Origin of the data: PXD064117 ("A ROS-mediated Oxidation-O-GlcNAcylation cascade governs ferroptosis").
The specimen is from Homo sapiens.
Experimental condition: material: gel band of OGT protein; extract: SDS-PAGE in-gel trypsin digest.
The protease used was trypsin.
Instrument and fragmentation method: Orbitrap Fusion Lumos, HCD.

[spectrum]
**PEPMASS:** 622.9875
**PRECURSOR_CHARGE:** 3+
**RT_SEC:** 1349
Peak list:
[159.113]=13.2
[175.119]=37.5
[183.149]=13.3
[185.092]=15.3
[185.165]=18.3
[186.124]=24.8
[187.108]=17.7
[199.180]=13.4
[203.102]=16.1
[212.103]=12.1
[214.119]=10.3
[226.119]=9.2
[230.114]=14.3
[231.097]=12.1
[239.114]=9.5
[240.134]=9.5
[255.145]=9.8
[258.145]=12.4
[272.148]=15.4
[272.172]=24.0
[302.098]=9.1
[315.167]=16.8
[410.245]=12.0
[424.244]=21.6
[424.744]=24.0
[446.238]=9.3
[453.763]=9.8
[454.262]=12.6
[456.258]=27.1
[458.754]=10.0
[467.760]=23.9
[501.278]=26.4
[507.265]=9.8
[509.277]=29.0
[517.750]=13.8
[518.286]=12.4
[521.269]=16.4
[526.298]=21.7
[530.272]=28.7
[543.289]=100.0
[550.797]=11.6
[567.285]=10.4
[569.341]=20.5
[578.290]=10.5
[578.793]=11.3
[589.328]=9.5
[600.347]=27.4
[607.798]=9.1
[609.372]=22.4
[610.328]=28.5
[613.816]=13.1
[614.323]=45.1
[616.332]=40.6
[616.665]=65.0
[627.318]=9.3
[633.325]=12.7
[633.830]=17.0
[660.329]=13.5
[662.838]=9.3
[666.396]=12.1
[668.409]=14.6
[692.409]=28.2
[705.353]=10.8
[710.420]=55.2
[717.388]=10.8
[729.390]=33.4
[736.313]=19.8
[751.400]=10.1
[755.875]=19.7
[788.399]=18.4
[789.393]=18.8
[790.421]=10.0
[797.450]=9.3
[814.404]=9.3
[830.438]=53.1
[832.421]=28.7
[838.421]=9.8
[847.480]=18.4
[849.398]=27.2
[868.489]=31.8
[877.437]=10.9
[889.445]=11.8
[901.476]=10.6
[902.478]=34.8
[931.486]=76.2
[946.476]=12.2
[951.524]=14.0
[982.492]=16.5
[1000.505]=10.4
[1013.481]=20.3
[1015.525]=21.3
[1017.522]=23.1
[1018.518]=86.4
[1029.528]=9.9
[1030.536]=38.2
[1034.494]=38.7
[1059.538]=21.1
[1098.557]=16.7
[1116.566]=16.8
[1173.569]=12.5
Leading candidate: LGSVTHVTSFSHAPPSSR (99%)
Intensity explained: 17%
Cleavages seen: 11 of 17
Fragment matches: 175.119 [y1], 446.238 [y4], 543.289 [y5], 272.148 [y5^2+], 614.323 [y6], 838.421 [y8], 1173.569 [y11], 705.353 [y13^2+], 755.875 [y14^2+], 877.437 [y17^2+], 258.145 [b3], 1029.528 [b10], 1116.566 [b11], 627.318 [b12^2+], 662.838 [b13^2+], 240.134 [b3-H2O], 1098.557 [b11-H2O]
Probably co-isolated: RPELLTHSTTEVTQPR (3+, m/z 622.33): 272.172 [y2], 501.278 [y4], 600.347 [y5], 609.372 [b5], 710.420 [b6], 729.390 [y6], 830.438 [y7], 847.480 [b7], 931.486 [y8], 1018.518 [y9]